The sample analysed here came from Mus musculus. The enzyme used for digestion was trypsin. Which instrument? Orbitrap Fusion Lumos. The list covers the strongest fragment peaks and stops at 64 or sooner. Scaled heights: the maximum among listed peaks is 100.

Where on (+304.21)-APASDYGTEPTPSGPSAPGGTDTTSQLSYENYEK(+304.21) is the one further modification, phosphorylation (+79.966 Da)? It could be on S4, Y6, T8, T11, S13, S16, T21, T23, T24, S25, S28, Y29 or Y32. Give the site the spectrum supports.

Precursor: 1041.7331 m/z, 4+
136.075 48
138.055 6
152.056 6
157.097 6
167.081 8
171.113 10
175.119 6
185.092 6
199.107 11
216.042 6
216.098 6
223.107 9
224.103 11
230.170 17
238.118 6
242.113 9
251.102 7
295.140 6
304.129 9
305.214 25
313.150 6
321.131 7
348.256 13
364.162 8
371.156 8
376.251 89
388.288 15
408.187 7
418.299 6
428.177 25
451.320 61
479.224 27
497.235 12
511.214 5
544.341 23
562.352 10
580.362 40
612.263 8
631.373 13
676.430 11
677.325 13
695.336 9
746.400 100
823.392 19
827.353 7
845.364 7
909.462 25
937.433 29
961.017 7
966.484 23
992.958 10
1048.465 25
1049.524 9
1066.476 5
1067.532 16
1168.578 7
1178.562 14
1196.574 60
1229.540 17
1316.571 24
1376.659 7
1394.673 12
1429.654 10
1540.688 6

Site assignment: Y32 ((+304.21)-APASDYGTEPTPSGPSAPGGTDTTSQLSYENY(+79.97)EK(+304.21)). Y32, not Y29, is consistent with y3 at 823.392, y4 at 937.433 and y5 at 1066.476. Modification at Y32 explains y3 at 823.392, y4 at 937.433 and y6 at 1229.540; modification at S28 does not. With the modification on Y32 there is a fit to y3 at 823.392, y4 at 937.433 and y7 at 1316.571; with it on S25 there is not.

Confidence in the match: very high, 99%
Labelled peaks: b5 = 746.400; b1 = 376.251; y1 = 451.320; b9 = 1196.574; Y immonium = 136.075; y2 = 580.362; y4 = 937.433; y5-H2O = 1048.465; int PGGTD = 428.177; b6 = 909.462; intact tag = 305.214; y7 = 1316.571; b7 = 966.484; b3 = 544.341; y3 = 823.392; y6 = 1229.540; b8 = 1067.532; b9-H2O = 1178.562; b4 = 631.373; a1 = 348.256; b11 = 1394.673; int PSGPSA = 497.235; int PSG-H2O = 224.103; int PT = 199.107; y2-H2O = 562.352; int PT-CO = 171.113; y8 = 1429.654; int SY-CO = 223.107; int PSG = 242.113; b8-H2O = 1049.524; int PS-H2O = 167.081; int PASD = 371.156; a9 = 1168.578; int SY = 251.102; b11-H2O = 1376.659; int PS = 185.092; int SQ = 216.098; y9-NH3 = 1540.688; int GPSA = 313.150; int PS-CO = 157.097; Y(ph) immonium = 216.042; y5 = 1066.476